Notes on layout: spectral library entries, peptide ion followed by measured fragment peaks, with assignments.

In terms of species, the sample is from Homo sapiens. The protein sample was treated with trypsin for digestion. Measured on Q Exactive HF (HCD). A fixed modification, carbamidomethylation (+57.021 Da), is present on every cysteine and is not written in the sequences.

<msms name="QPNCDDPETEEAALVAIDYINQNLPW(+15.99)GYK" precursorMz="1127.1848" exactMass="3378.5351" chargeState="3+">
<productMz>129.102 136.076 138.055 147.112 243.109 259.093 300.134 357.154 360.141 367.197 470.235 492.225 520.213 569.271 584.713 586.234 648.311 658.239 666.324 693.759 712.233 713.220 728.308 729.275 730.247 779.407 893.450 939.316 956.339 1021.507 1040.364 1057.393 1135.557 1186.427 1248.636 1411.702 1457.545 1526.727 1639.812 1710.863</productMz>
<rel_int>0.06 0.08 0.05 0.07 0.05 0.10 0.05 0.11 0.09 0.14 0.06 0.08 0.08 0.06 0.10 0.07 0.09 0.16 1.00 0.22 0.09 0.11 0.05 0.13 0.13 0.12 0.11 0.05 0.12 0.05 0.06 0.09 0.17 0.06 0.07 0.06 0.07 0.11 0.06 0.05</rel_int>
<assignment>"y1-H2O+" "imm. Y" "" "y1+" "internal-NQ" "internal-EE" "internal-PW(+15.99)" "internal-NQN" "internal-ETE" "y3+" "internal-INQN" "" "" "y4+" "" "internal-PETEE" "" "" "y5+" "" "b6-H2O+" "b6-NH3+" "" "" "b6+" "y6+" "y7+" "b8-NH3+" "b8+" "y8+" "b9-NH3+" "b9+" "y9+" "b10+" "y10+" "y11+" "b13+" "y12+" "y13+" "y14+"</assignment>
</msms>
Posterior probability: 90%

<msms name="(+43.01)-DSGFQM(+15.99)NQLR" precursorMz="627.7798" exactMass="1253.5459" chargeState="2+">
<productMz>120.081 129.102 131.045 136.076 158.093 159.040 165.102 175.119 177.102 185.056 205.098 210.025 214.083 228.062 242.077 257.089 260.086 274.119 276.134 285.083 288.203 303.094 394.196 416.261 513.278 530.304 586.319 613.341 656.348 677.341 723.394 724.374 741.400 788.374 805.398 833.492 888.470 945.488 952.467 1009.485</productMz>
<rel_int>1.00 0.10 0.10 0.16 0.06 0.22 0.08 0.51 0.23 0.15 0.07 0.10 0.08 0.30 0.17 0.10 0.06 0.08 0.12 0.63 0.37 0.24 0.07 0.17 0.08 0.50 0.08 0.48 0.07 0.50 0.06 0.23 0.75 0.19 0.50 0.07 0.16 0.15 0.11 0.07</rel_int>
<assignment>"imm. F" "" "a1+" "" "y1-NH3+" "b1+" "" "y1+" "internal-GF-CO" "" "internal-GF" "" "" "b2-H2O+" "" "" "" "" "internal-FQ" "b3-H2O+" "y2+" "b3+" "" "y3+" "y4-NH3+" "y4+" "" "y5-CH4SO+" "" "y5+" "" "" "y6-CH4SO+" "y6-NH3+" "y6+" "" "y7-CH4SO+" "y8-CH4SO+" "y7+" "y8+"</assignment>
</msms>
Posterior probability: 90%

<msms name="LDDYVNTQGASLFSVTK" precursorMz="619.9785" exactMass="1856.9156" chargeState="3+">
<productMz>120.081 129.102 130.086 136.076 147.113 173.129 183.113 198.088 201.124 216.098 229.119 230.113 230.150 235.145 248.161 251.103 256.166 279.097 326.143 327.128 330.182 344.146 347.230 365.220 394.125 403.234 417.215 434.261 479.208 493.193 507.206 577.373 581.329 606.275 694.416 720.321 781.445 852.482 909.505 1020.542</productMz>
<rel_int>0.67 0.41 0.17 0.88 0.30 0.31 0.30 0.18 0.57 0.33 0.44 0.16 0.16 0.14 0.64 0.39 0.24 0.30 0.13 0.14 0.13 0.73 0.19 0.20 0.39 0.19 0.15 0.57 0.36 0.22 0.22 0.27 0.80 0.19 0.29 0.14 0.66 0.22 1.00 0.19</rel_int>
<assignment>"imm. F" "y1-H2O+" "y1-NH3+" "imm. Y" "y1+" "" "" "internal-NT-H2O" "a2+" "internal-NT" "b2+" "internal-TQ" "y2-H2O+" "" "y2+" "internal-DY-CO" "" "internal-DY" "" "" "" "b3+" "y3+" "" "internal-DDY" "" "" "y4+" "" "internal-DDYV" "b4+" "" "y5+" "b5+" "y6+" "b6+" "y7+" "y8+" "y9+" "y10-NH3+"</assignment>
</msms>
Posterior probability: 99%

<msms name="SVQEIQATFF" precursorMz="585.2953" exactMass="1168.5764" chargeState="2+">
<productMz>120.081 136.076 155.082 159.113 166.086 183.077 187.108 199.108 199.181 200.103 221.129 225.124 227.103 227.175 228.135 230.114 240.098 241.081 242.150 249.124 258.109 283.141 284.125 297.156 301.151 302.150 313.155 315.166 353.183 354.168 371.193 385.180 426.197 444.209 481.246 482.229 499.252 539.282 557.292 829.390</productMz>
<rel_int>1.00 0.04 0.03 0.29 0.24 0.02 0.09 0.04 0.04 0.04 0.13 0.02 0.06 0.03 0.03 0.03 0.03 0.04 0.05 0.04 0.17 0.06 0.03 0.02 0.03 0.03 0.16 0.09 0.05 0.03 0.07 0.03 0.04 0.16 0.02 0.02 0.03 0.03 0.04 0.03</rel_int>
<assignment>"imm. F" "" "" "a2+" "y1+" "" "b2+" "" "" "internal-QA" "internal-TF-CO" "" "" "" "internal-VQ" "internal-QE-CO" "internal-QE-H2O" "" "internal-IQ" "internal-TF" "internal-QE" "internal-QAT-H2O" "" "b3-H2O+" "internal-QAT" "" "y2+" "b3+" "internal-QEI-H2O" "" "internal-QEI" "" "b4-H2O+" "b4+" "" "" "internal-QEIQ" "b5-H2O+" "b5+" ""</assignment>
</msms>
Posterior probability: 99%

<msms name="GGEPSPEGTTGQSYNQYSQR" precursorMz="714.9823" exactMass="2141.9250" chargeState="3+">
<productMz>129.103 130.050 136.076 147.113 157.097 175.119 185.093 187.072 199.108 223.108 226.082 227.103 240.135 242.113 242.186 244.093 263.139 284.123 302.711 303.177 371.228 390.210 410.166 411.184 428.180 468.208 553.274 599.374 664.302 681.335 778.343 795.376 941.411 958.442 1028.448 1045.474 1060.512 1171.536 1189.560 1230.549</productMz>
<rel_int>0.92 0.08 0.82 0.09 0.20 0.34 0.32 0.08 0.14 0.23 0.08 0.48 0.09 0.08 0.19 0.19 0.23 0.21 0.08 0.16 0.16 0.55 0.09 0.16 0.09 0.08 0.92 0.23 0.18 0.44 0.24 1.00 0.15 0.41 0.18 0.53 0.22 0.19 0.57 0.18</rel_int>
<assignment>"" "" "imm. Y" "" "internal-PS-CO" "y1+" "internal-PS" "internal-GE" "internal-EP-CO" "" "b3-H2O+" "internal-EP" "" "" "" "b3+" "" "internal-GEP" "" "y2+" "" "y3+" "b5-H2O+" "" "b5+" "internal-PSPEG" "y4+" "" "y5-NH3+" "y5+" "y6-NH3+" "y6+" "y7-NH3+" "y7+" "y8-NH3+" "y8+" "" "" "" "y10+"</assignment>
</msms>
Posterior probability: 99%